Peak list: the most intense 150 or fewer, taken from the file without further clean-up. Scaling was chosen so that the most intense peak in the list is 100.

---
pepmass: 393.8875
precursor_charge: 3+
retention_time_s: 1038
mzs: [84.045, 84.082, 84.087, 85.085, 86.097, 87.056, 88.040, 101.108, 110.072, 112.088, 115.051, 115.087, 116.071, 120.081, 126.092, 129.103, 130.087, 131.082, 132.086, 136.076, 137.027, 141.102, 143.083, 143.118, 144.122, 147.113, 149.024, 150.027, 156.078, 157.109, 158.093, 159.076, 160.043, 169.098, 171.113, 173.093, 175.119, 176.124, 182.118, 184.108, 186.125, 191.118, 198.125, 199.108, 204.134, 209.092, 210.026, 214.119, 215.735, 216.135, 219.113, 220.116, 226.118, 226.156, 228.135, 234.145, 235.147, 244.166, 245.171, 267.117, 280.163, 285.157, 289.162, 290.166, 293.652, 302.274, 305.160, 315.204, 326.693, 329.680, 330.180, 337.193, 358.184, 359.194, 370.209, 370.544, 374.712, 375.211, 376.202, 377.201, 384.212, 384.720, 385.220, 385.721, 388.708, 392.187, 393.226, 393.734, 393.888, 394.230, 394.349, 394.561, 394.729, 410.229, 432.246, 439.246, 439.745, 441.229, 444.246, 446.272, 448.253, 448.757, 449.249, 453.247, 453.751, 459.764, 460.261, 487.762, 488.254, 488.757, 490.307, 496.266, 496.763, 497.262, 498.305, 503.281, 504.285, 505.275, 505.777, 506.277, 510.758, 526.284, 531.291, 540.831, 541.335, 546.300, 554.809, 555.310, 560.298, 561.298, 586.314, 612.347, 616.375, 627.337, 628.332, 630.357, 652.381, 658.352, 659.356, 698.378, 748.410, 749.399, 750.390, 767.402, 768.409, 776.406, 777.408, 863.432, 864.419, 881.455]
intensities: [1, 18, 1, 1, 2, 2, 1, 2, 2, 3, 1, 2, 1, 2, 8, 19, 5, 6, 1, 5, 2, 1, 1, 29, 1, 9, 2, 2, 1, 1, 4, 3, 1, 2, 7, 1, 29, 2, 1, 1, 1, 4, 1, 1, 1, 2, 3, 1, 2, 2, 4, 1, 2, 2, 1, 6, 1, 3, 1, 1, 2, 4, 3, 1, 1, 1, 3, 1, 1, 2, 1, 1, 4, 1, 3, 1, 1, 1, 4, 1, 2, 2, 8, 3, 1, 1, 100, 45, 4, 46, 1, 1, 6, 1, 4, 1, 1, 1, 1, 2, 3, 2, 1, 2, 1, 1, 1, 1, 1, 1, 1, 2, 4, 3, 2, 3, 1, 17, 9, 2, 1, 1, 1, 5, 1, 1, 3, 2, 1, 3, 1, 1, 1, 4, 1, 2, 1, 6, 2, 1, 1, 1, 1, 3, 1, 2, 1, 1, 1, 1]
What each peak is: [(147.11, "y(1) +K"), (234.15, "y(2) +S"), (652.38, "y(5) +RYV"), (326.69, "y(5)^2"), (767.40, "y(6) +D"), (448.25, "y(7)^2 +K"), (505.28, "y(8)^2 +N"), (554.81, "y(9)^2 +V"), (370.21, "y(9)^3"), (171.11, "b(2) +AV"), (285.16, "b(3) +N"), (129.10, "y(1)-H2O"), (130.09, "y(1)-NH3"), (216.14, "y(2)-H2O"), (315.20, "y(3)-H2O"), (749.40, "y(6)-H2O"), (439.25, "y(7)-H2O^2"), (439.75, "y(7)-NH3^2"), (496.27, "y(8)-H2O^2"), (496.76, "y(8)-NH3^2"), (546.30, "y(9)-NH3^2"), (198.13, "b(4)-H2O^2"), (143.12, "a(2)"), (393.89, "precursor^3"), (84.08, "imm(K-NH3)"), (87.06, "imm(N)"), (88.04, "imm(D)"), (101.11, "imm(K)"), (112.09, "imm(R-NH3)"), (136.08, "imm(Y)"), (85.09, "imm(K-NH3) isotope"), (144.12, "a(2) isotope"), (235.15, "y(2) isotope"), (370.54, "y(9)^3 isotope"), (448.76, "y(7)^2 isotope"), (497.26, "y(8)-NH3^2 isotope"), (505.78, "y(8)^2 isotope"), (506.28, "y(8)^2 2nd isotope"), (555.31, "y(9)^2 isotope"), (768.41, "y(6) isotope")]
Putative peptide: AVNKDRYVSK (99%)
Modifications: none; Mass error: -0.1 ppm; Intensity explained: 31%; Bonds covered: 7 of 9; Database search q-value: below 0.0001; Precursor neutral mass: 1178.641 Da; Residues whose order the peaks leave open: R6-V8

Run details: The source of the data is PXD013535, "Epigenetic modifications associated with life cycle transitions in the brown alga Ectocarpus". The sample analysed here came from Ectocarpus siliculosus. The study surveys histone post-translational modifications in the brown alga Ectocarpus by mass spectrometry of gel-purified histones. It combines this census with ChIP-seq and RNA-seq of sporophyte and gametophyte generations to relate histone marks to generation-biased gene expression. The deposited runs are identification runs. Conditions of this sample: strain: Ec32; material: histones from isolated nuclei; extract: acid-extracted histones, SDS-PAGE gel band, protease digest. The peptides come from proteins digested with trypsin. Spectra were acquired by HCD fragmentation; the instrument was Q Exactive HF-X.